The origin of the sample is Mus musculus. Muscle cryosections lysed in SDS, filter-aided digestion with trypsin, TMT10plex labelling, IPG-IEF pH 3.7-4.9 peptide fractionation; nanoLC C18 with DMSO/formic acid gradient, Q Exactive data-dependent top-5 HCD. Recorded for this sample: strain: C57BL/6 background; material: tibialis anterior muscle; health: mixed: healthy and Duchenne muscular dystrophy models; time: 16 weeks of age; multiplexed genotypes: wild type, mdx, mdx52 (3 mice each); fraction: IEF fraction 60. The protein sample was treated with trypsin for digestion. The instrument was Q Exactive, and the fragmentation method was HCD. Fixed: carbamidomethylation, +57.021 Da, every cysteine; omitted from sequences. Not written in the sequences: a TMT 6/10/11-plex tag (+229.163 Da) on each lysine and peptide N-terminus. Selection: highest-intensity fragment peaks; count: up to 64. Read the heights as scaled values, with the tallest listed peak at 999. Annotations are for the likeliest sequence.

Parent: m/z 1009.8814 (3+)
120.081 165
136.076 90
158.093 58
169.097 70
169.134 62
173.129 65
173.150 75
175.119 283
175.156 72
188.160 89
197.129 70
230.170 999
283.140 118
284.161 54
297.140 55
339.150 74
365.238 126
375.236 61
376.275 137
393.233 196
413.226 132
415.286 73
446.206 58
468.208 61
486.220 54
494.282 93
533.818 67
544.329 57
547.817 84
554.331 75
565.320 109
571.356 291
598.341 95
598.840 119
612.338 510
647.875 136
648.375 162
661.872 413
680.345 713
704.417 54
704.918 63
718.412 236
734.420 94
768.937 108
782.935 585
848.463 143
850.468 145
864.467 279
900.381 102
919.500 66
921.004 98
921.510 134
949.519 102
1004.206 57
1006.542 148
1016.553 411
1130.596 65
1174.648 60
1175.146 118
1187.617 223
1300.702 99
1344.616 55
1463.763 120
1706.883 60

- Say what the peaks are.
  y1 +R 175.12, y3 +SI 375.24, y5 +PV 571.36, y6 +Y 734.42, y7 +N 848.46, y8 +A 919.50, y9 +P 1016.55, y10 +N 1130.60, y11 +G 1187.62, y12 +L 1300.70, y13 +Y 1463.76, y19^2+ 1174.65, b1 +Y 393.23, b2 +T 494.28, b3 +A 565.32, b4 +D 680.35, b6^2+ +GK 547.82, b7^2+ +E 612.34, b8^2+ +V 661.87, b9^2+ +L 718.41, b10^2+ +E 782.94, b11^2+ +Y 864.47, b12^2+ +L 921.00, b13^2+ +G 949.52, b14^2+ +N 1006.54, y1-17 158.09, y5-17 554.33, a1 365.24, precursor-17^3+ 1004.21, internal PA 169.10, internal PV-28 169.13, internal PV 197.13, internal NPA 283.14, internal PVS 284.16, internal GK 415.29, internal PANY 446.21, internal GKE 544.33, Imm-Y 136.08, tag ion 230.17, b12^2+ isotope 921.51, y19^2+ isotope 1175.15

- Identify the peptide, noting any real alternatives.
  YTADGKEVLEYLGNPANYPVSIR (99%)

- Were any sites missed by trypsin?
  Missed sites: 1, after K6.

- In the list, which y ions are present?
  y1, y3, y5, y6, y7, y8, y9, y10, y11, y12, y13 and y19.